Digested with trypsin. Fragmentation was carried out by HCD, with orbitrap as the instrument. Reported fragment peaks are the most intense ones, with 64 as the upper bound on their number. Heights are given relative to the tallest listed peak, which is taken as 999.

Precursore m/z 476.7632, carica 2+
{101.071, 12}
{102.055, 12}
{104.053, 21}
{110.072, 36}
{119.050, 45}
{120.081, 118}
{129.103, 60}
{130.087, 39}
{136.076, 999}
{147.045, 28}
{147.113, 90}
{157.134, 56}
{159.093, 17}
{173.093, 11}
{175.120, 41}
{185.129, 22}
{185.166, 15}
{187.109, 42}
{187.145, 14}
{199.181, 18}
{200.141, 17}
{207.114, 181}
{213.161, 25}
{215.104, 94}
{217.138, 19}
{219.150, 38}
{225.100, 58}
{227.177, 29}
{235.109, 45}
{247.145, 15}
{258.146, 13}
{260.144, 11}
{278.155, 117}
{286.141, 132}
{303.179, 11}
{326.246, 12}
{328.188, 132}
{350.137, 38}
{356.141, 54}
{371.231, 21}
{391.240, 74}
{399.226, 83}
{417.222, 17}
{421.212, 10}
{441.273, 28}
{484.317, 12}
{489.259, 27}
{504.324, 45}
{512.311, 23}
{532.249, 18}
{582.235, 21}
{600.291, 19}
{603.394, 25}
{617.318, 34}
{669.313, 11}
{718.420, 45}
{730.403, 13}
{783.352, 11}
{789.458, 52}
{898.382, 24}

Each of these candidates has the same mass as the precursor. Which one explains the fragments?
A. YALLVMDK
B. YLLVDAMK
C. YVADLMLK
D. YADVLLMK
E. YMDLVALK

D, peptide YADVLLMK.

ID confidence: 99%
Assigned peaks:
mz,ion
147.113,y1
278.155,y2
391.240,y3
504.324,y4
603.394,y5
718.420,y6
789.458,y7
235.109,b2
350.137,b3
129.103,y1-H2O
130.087,y1-NH3
260.144,y2-H2O
207.114,a2
185.166,internal VL-CO
187.109,internal DV-CO
199.181,internal LL-CO
213.161,internal VL
215.104,internal DV
227.177,internal LL
286.141,internal ADV
326.246,internal VLL
328.188,internal DVL
399.226,internal ADVL
441.273,internal DVLL
104.053,Imm-M
136.076,Imm-Y